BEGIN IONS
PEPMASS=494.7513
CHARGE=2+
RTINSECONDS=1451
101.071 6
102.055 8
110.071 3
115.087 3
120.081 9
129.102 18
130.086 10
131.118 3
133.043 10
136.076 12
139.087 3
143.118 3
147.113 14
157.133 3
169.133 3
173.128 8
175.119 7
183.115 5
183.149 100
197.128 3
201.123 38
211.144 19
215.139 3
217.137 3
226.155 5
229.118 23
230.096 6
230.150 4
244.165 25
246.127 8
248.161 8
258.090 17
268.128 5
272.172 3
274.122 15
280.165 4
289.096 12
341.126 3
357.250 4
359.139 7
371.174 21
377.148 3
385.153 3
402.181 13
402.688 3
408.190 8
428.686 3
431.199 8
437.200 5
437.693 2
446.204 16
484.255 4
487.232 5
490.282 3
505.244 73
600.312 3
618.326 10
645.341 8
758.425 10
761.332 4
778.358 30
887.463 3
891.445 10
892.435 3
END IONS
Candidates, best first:
1. PIC[Carbamidomethyl]IPC[Carbamidomethyl]TK - 50%
2. PIC[Carbamidomethyl]LPC[Carbamidomethyl]TK - 50%
Observed mass: 987.488 Da
Assignments, assuming the first:
129.102: y1-H2O
130.086: y1-NH3
133.043: imm C(cam)
147.113: y1
183.149: a2
211.144: b2
230.096: PC[Carbamidomethyl]-CO internal
230.150: y2-H2O
246.127: IC[Carbamidomethyl]-CO internal
248.161: y2
258.090: PC[Carbamidomethyl] internal
274.122: IC[Carbamidomethyl] internal
341.126: PC[Carbamidomethyl]T-H2O internal
359.139: PC[Carbamidomethyl]T internal
371.174: b3
408.190: y3
484.255: b4
487.232: y4-H2O
505.244: y4
600.312: y5-H2O
618.326: y5
761.332: y6-NH3
778.358: y6
891.445: y7

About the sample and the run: Species sampled: Salmo salar. The sample: material: blood serum. Proteolysis was carried out with trypsin. Instrument: Q Exactive, HCD.